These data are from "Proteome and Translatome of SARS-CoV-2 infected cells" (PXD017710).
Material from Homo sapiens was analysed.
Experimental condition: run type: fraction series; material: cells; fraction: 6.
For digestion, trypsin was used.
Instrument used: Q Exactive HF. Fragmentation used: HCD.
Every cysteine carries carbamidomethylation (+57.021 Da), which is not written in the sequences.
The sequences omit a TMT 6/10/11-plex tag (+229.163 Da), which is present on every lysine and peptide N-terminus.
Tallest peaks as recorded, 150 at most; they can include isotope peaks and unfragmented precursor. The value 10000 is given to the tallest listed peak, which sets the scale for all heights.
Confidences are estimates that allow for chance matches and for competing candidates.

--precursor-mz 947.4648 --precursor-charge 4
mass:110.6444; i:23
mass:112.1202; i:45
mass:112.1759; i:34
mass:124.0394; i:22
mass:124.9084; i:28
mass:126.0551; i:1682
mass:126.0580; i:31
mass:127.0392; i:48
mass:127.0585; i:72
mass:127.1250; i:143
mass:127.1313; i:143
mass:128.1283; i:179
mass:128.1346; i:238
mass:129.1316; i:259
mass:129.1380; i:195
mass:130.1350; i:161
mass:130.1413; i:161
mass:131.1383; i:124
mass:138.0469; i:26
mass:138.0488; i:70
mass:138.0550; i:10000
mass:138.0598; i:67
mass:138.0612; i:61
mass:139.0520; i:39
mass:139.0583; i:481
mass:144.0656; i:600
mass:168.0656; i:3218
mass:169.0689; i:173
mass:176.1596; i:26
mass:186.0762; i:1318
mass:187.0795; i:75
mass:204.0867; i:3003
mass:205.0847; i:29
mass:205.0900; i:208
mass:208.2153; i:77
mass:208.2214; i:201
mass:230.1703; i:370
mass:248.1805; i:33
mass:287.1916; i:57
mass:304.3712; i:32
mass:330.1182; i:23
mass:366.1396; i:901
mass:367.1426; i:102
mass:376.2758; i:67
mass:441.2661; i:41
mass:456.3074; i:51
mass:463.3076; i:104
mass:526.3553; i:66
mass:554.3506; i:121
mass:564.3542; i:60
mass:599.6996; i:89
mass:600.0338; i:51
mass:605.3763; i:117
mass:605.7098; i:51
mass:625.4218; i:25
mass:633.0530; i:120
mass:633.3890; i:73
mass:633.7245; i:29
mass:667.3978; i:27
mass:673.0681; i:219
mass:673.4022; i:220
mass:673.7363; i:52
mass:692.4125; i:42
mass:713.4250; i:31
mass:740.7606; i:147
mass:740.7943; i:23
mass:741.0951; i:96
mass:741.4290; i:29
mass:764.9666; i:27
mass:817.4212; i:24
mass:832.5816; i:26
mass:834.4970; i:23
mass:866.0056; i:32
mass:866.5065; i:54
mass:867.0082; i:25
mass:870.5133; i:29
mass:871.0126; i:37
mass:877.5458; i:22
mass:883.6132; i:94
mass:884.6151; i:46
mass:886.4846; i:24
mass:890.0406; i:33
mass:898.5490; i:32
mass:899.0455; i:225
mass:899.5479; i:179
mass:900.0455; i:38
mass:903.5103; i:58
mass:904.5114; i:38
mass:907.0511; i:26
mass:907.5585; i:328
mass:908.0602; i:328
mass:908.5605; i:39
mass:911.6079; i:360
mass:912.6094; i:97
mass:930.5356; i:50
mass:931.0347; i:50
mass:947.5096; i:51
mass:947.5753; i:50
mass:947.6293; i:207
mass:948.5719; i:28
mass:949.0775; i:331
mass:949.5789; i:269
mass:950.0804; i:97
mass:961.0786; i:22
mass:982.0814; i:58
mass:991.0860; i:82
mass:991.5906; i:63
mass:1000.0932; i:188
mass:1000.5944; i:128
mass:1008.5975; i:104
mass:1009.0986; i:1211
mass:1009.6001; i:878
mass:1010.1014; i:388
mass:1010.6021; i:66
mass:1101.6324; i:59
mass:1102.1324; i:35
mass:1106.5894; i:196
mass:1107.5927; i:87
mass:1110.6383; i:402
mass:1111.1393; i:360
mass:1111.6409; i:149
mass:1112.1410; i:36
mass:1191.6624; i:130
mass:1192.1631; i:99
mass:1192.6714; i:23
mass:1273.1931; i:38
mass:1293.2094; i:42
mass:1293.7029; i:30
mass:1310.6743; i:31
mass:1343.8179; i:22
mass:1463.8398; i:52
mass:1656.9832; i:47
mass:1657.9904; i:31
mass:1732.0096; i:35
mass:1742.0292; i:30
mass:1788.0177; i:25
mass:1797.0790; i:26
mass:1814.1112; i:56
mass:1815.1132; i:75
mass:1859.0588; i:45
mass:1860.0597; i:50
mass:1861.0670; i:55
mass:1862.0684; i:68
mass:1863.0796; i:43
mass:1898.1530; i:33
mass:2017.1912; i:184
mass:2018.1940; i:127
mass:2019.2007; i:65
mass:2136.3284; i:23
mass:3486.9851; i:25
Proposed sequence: GPGIKPNQTSK carrying about 1972 Da of N-glycan of unsettled composition, taking the precursor as the M+1 isotope peak
Match confidence: good
Other possibilities: n/a
Labelled peaks: 463.3076 = y2, 554.3506 = b4, 911.6079 = b5, 526.3553 = a4, 883.6132 = a5, 138.0550 = oxonium HexNAc fragment, 144.0656 = oxonium HexNAc fragment, 168.0656 = oxonium HexNAc-2H2O, 186.0762 = oxonium HexNAc-H2O, 204.0867 = oxonium HexNAc, 366.1396 = oxonium HexHexNAc, 605.3763 = Y0+++, 673.0681 = Y1+++, 740.7606 = Y2+++, 907.5585 = Y0++, 1009.0986 = Y1++, 1110.6383 = Y2++, 1191.6624 = Y3++, 2017.1912 = Y1, 625.4218 = int. PGIK, 230.1703 = cleaved tag, 127.1250 = reporter ion, 127.1313 = reporter ion, 128.1283 = reporter ion, 128.1346 = reporter ion, 129.1316 = reporter ion, 129.1380 = reporter ion, 130.1350 = reporter ion, 130.1413 = reporter ion, 131.1383 = reporter ion, 169.0689 = oxonium HexNAc-2H2O 13C, 187.0795 = oxonium HexNAc-H2O 13C, 205.0900 = oxonium HexNAc 13C, 367.1426 = oxonium HexHexNAc 13C, 605.7098 = Y0+++ 13C, 673.4022 = Y1+++ 13C, 673.7363 = Y1+++ 13C2, 741.0951 = Y2+++ 13C, 741.4290 = Y2+++ 13C2, 884.6151 = a5 13C, 908.0602 = Y0++ 13C, 908.5605 = Y0++ 13C2, 912.6094 = b5 13C, 1009.6001 = Y1++ 13C, 1010.1014 = Y1++ 13C2, 1010.6021 = Y1++ 13C3, 1111.1393 = Y2++ 13C, 1111.6409 = Y2++ 13C2, 1112.1410 = Y2++ 13C3, 1192.1631 = Y3++ 13C, 1192.6714 = Y3++ 13C2, 2018.1940 = Y1 13C, 2019.2007 = Y1 13C2